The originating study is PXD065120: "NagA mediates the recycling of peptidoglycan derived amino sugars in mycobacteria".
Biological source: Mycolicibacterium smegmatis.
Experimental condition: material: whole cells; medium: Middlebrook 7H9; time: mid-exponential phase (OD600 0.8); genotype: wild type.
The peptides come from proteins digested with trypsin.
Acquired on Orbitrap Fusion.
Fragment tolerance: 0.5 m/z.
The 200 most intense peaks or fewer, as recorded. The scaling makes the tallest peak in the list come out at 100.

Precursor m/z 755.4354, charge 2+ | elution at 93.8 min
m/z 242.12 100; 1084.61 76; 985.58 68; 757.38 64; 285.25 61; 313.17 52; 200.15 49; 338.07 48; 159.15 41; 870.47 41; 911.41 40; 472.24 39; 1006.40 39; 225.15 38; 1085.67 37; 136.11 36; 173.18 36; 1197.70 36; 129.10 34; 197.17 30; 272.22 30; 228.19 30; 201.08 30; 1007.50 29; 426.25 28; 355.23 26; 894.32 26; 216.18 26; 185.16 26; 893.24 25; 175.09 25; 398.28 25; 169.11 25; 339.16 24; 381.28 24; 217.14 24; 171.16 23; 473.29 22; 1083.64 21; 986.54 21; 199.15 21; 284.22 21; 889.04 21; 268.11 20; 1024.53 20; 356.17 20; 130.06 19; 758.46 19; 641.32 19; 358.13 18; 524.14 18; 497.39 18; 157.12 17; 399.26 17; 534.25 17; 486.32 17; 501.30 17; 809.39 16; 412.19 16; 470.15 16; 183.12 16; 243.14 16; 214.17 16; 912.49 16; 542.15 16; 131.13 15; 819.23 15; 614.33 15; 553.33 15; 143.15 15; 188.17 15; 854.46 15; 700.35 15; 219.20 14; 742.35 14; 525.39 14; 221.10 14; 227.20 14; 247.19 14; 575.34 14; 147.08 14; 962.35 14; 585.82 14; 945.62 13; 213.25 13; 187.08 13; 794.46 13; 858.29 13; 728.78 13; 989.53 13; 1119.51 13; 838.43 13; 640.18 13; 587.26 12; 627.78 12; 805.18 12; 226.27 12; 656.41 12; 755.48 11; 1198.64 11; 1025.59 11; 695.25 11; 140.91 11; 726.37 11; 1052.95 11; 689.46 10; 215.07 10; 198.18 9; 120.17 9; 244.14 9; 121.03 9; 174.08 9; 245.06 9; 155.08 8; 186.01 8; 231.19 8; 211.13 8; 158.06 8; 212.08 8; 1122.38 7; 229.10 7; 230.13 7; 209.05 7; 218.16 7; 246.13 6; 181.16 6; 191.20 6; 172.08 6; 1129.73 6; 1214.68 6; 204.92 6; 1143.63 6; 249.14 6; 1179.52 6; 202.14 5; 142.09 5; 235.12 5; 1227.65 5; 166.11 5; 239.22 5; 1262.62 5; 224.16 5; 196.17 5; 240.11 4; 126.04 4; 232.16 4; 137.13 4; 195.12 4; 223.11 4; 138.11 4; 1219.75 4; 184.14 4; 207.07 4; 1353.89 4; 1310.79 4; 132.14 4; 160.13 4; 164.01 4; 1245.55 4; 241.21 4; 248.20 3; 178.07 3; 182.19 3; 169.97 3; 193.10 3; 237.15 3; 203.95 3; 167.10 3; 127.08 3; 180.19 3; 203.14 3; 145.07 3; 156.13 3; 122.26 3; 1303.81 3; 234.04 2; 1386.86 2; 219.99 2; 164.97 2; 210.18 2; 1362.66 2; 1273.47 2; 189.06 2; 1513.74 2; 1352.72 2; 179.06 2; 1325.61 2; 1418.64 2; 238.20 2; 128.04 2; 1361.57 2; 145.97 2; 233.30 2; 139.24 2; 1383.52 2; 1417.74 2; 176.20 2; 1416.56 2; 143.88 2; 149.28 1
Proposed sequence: AGALLVDIGIDTVPR
Reliability: very high
Modifications: none; Formula: C67H116N18O21; Precursor error: +0.0 ppm; Cleavages seen: 11 of 14; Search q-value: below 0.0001; Source protein: Methionine synthase, vitamin-B12 independent (MSMEG_2359, A0QUW4); Protein positions: 51-65; Organism: Mycolicibacterium smegmatis; Measured neutral mass: 1508.856 Da; Residues whose order the peaks leave open: A1-G2, I8-G9, T12-V13
Peaks accounted for: 1084.61 is y10; 985.58 is y9; 285.25 is a4; 313.17 is b4; 200.15 is b3; 870.47 is y8; 472.24 is y4; 1085.67 is y10 M+1; 1197.70 is y11; 129.10 is b2; 272.22 is y2; 426.25 is b5; 175.09 is y1; 398.28 is a5; 986.54 is y9 M+1; 497.39 is a6; 157.12 is y1-H2O; 700.35 is y6; 525.39 is b6; 587.26 is y5; 1198.64 is y11 M+1; 1310.79 is y12